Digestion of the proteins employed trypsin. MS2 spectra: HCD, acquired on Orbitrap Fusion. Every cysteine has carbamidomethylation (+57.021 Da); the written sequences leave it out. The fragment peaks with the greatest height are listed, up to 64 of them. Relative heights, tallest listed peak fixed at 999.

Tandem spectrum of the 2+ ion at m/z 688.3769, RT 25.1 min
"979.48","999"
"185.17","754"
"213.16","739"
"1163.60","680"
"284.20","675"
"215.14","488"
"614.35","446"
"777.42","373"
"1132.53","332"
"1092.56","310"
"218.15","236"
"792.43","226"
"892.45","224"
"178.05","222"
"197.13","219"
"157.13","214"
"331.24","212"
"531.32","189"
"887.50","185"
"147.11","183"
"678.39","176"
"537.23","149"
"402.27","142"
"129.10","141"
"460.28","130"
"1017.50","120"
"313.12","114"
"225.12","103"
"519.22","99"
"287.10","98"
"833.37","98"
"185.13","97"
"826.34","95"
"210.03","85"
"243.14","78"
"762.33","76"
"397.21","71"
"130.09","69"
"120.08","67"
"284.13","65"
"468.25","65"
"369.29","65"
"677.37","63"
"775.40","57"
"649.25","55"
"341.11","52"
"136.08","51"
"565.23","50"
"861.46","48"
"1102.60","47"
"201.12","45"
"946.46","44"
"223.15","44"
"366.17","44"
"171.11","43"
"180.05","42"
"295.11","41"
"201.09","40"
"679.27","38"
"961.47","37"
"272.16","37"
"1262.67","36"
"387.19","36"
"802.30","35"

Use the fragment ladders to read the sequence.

Given a precursor m/z of 688.3769 and a charge of 2+, the neutral mass equals 1374.739 Da.

y ladder as read from the C-terminus, with water plus a proton (19.018) as the base:
y1 147.11: +128.09 = K
y2 218.15: +71.04 = A
y3 331.24: +113.09 = L/I
y4 402.27: +71.03 = A
y6 614.35: +212.08 = a gap (could be D + P, in either order)
y7 777.42: +163.07 = Y
y8 892.45: +115.03 = D
y9 979.48: +87.03 = S
y10 1092.56: +113.08 = L/I
y11 1163.60: +71.04 = A
y12 1262.67: +99.07 = V
The whole peptide (MH+) lies 113.08 above the last y ion, matching L/I

Beginning at a proton (1.007), read the b ions from the N-terminus:
b2 213.16: +212.15 = a gap (could be L/I + V, in either order)
b3 284.20: +71.04 = A

Putting the steps together: LVALSDY[gap 212.08]ALAK. This is not a full sequence. L = Leu or Ile.

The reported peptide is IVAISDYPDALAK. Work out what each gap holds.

- PD: calculated 212.080, observed 212.08
Calculated mass 1374.739 Da; observed 1374.739 Da.

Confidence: 0.99
Assigned peaks: y1-H2O 129.10, y1-NH3 130.09, imm(Y) 136.08, y1 147.11, internal AI-CO 157.13, internal VA 171.11, internal AI 185.13, a2 185.17, y2-NH3 201.12, b2 213.16, y2 218.15, internal AIS 272.16, internal PDA 284.13, b3 284.20, y3 331.24, internal AISD 387.19, internal PDAL 397.21, y4 402.27, internal PDALA 468.25, y6 614.35, y7 777.42, y8 892.45, y9-H2O 961.47, y9 979.48, y10 1092.56, y11 1163.60, y12 1262.67